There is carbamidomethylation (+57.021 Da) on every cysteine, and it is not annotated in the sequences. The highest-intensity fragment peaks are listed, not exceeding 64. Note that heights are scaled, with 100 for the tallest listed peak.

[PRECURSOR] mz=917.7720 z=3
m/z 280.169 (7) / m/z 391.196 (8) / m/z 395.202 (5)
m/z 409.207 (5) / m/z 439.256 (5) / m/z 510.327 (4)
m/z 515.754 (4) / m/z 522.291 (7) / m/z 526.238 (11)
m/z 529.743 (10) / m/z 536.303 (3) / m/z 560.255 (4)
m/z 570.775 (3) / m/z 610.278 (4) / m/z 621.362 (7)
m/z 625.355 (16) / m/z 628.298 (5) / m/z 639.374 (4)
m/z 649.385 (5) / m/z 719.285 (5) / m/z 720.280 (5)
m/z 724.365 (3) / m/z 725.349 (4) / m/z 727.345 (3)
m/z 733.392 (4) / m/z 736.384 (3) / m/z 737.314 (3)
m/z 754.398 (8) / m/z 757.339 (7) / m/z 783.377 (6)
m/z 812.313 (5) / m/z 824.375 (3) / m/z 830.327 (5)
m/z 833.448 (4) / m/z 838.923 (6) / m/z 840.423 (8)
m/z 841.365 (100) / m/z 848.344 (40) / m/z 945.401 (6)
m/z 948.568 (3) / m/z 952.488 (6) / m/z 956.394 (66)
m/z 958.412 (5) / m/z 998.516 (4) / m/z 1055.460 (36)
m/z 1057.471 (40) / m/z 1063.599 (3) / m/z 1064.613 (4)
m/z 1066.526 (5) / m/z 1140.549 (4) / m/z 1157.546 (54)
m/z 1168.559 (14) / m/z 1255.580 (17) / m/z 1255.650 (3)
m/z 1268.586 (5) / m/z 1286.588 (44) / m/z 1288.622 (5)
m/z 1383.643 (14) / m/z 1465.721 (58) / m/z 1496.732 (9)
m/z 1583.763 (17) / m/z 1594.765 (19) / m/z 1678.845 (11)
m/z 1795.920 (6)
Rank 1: WHHFRGPSYSLQSTSMMIRPADF
Confidence in the match: 60%
Competing matches: -
Measured neutral mass: 2750.294 Da
Ions assigned:
b10^2	628.298
b13-H2O^2	783.377
b9	1168.559
b10	1255.580
y12	1383.643
b12	1496.732
b13	1583.763

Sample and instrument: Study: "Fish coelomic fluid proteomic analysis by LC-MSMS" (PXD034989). Proteolytic enzyme: trypsin. Acquisition was done on timsTOF Pro.